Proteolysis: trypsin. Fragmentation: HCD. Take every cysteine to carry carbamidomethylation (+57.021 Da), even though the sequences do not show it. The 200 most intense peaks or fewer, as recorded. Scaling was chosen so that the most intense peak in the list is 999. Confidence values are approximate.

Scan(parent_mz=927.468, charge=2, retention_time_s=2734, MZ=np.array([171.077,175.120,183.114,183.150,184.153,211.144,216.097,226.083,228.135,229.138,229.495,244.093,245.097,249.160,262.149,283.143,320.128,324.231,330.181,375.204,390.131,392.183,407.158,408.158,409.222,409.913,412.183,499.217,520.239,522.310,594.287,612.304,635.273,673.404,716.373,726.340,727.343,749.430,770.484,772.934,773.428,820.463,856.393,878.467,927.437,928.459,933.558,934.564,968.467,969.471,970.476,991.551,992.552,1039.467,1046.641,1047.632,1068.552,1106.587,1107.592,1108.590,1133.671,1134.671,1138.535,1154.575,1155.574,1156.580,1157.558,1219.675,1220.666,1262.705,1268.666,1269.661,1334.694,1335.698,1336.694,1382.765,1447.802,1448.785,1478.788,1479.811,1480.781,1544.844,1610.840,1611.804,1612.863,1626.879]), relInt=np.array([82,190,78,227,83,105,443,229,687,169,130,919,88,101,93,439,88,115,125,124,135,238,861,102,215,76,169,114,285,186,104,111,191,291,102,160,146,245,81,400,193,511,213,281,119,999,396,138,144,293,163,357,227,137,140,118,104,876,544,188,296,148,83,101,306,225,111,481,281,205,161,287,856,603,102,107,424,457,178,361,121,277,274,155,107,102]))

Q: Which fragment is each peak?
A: 175.120 y_1, 262.149 y_2, 409.222 y_3, 522.310 y_4, 749.430 y_6, 878.467 y_7, 991.551 y_8, 1106.587 y_9, 1219.675 y_10, 1334.694 y_11, 1447.802 y_12, 1610.840 y_13, 244.093 b_2, 407.158 b_3, 520.239 b_4, 635.273 b_5, 226.083 b_2-18, 390.131 b_3-17, 216.097 a_2, 392.183 internal-YLD, 245.097 b_2 13C, 408.158 b_3 13C, 992.552 y_8 13C, 1107.592 y_9 13C, 1108.590 y_9 13C2, 1335.698 y_11 13C, 1336.694 y_11 13C2

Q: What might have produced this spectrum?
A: NEYLDIDLENLIFSR 0.99
Likely interfering peptide: LNFPIISVLEGGYNTSK, 2+, precursor 926.50. Ions: 228.135 b_2, 375.204 b_3, 612.304 y_5, 726.340 y_7, 968.467 y_9, 1154.575 y_11